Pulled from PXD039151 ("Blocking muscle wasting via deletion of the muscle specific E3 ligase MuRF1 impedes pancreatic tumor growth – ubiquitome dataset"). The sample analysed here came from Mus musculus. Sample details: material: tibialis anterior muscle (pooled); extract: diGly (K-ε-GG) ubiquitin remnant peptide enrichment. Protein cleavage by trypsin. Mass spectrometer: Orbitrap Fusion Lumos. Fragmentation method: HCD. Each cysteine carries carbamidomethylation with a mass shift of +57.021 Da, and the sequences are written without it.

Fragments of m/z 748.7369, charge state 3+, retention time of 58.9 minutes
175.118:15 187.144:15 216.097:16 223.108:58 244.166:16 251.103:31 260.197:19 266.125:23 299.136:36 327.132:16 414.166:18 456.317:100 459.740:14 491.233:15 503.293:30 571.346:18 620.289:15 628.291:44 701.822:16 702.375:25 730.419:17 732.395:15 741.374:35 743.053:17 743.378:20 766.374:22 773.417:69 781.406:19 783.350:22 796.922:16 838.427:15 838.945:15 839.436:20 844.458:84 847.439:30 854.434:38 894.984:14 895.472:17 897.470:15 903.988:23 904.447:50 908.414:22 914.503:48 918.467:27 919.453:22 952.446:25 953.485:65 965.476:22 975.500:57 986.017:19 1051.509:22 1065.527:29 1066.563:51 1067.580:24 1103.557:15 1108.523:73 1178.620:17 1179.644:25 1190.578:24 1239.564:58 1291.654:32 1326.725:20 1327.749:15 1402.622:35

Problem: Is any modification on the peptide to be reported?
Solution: No, there is none to report.

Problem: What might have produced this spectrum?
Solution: RVNPCIGGVILFHETLYQK
Est. probability: 0.98
Also possible: none in contention

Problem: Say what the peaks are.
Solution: y7++ 459.740 | b13++ 732.395 | precursor-NH3+++ 743.053 | y6 781.406 | b14++ 796.922 | b15-H2O++ 838.427 | b15-NH3++ 838.945 | b15++ 847.439 | b8 854.434 | b16-H2O++ 894.984 | b16-NH3++ 895.472 | b16++ 903.988 | y7 918.467 | b9 953.485 | y17-H2O++ 986.017 | y8 1065.527 | b10 1066.563 | y9 1178.620 | b11 1179.644 | b12 1326.725